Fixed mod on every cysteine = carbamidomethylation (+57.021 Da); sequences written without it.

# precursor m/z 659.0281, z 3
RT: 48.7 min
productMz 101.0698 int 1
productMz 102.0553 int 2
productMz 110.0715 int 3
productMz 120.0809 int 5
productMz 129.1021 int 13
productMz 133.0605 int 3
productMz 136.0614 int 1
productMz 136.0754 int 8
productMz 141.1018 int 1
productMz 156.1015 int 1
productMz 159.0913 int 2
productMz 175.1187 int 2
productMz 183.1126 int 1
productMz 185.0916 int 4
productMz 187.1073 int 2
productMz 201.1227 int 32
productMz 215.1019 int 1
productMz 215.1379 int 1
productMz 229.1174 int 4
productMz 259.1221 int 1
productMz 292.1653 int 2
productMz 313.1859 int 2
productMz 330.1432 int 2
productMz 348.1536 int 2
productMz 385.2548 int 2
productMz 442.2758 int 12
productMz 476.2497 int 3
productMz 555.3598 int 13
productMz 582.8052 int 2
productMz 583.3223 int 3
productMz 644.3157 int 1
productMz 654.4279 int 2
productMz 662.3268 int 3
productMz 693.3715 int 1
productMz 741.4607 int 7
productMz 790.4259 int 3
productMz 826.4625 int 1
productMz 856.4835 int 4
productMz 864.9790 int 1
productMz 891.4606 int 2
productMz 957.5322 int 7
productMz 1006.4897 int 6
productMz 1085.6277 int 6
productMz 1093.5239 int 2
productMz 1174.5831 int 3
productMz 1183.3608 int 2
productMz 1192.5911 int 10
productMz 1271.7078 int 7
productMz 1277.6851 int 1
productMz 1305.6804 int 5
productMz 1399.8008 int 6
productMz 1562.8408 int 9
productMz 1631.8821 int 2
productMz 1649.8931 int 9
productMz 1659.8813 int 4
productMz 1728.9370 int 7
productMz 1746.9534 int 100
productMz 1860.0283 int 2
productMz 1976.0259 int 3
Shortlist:
* DIPSYKWKTDSVIGPIR | 99%
Mods: none
Formula: C91H143N23O26
Error: +2.5 ppm
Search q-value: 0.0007
Measured neutral mass: 1974.062 Da
Stretches of unproven order: S4-Y5, P15-I16
Peak annotations:
productMz 101.0698 int 1 label ?
productMz 102.0553 int 2 label ?
productMz 110.0715 int 3 label ?
productMz 120.0809 int 5 label ?
productMz 129.1021 int 13 label ?
productMz 133.0605 int 3 label ?
productMz 136.0614 int 1 label ?
productMz 136.0754 int 8 label imm Y
productMz 141.1018 int 1 label ?
productMz 156.1015 int 1 label ?
productMz 159.0913 int 2 label imm W
productMz 175.1187 int 2 label y(1)
productMz 183.1126 int 1 label ?
productMz 185.0916 int 4 label internal-PS
productMz 187.1073 int 2 label internal-SV
productMz 201.1227 int 32 label a(2)
productMz 215.1019 int 1 label ?
productMz 215.1379 int 1 label ?
productMz 229.1174 int 4 label b(2)
productMz 259.1221 int 1 label ?
productMz 292.1653 int 2 label internal-YK
productMz 313.1859 int 2 label ?
productMz 330.1432 int 2 label internal-PSY-H2O
productMz 348.1536 int 2 label internal-PSY
productMz 385.2548 int 2 label y(3)
productMz 442.2758 int 12 label y(4)
productMz 476.2497 int 3 label internal-PSYK
productMz 555.3598 int 13 label y(5)
productMz 582.8052 int 2 label ?
productMz 583.3223 int 3 label ?
productMz 644.3157 int 1 label ?
productMz 654.4279 int 2 label y(6)
productMz 662.3268 int 3 label internal-PSYKW
productMz 693.3715 int 1 label ?
productMz 741.4607 int 7 label y(7)
productMz 790.4259 int 3 label internal-PSYKWK
productMz 826.4625 int 1 label ?
productMz 856.4835 int 4 label y(8)
productMz 864.9790 int 1 label y(15)-H2O²⁺
productMz 891.4606 int 2 label ?
productMz 957.5322 int 7 label y(9)
productMz 1006.4897 int 6 label ?
productMz 1085.6277 int 6 label y(10)
productMz 1093.5239 int 2 label ?
productMz 1174.5831 int 3 label ?
productMz 1183.3608 int 2 label ?
productMz 1192.5911 int 10 label ?
productMz 1271.7078 int 7 label y(11)
productMz 1277.6851 int 1 label ?
productMz 1305.6804 int 5 label ?
productMz 1399.8008 int 6 label y(12)
productMz 1562.8408 int 9 label ?
productMz 1631.8821 int 2 label y(14)-H2O
productMz 1649.8931 int 9 label y(14)
productMz 1659.8813 int 4 label ?
productMz 1728.9370 int 7 label y(15)-H2O
productMz 1746.9534 int 100 label y(15)
productMz 1860.0283 int 2 label y(16)
productMz 1976.0259 int 3 label ?

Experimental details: The sample is from Mus musculus. The experiment did not involve protease digestion of the sample. Data acquired on Q Exactive.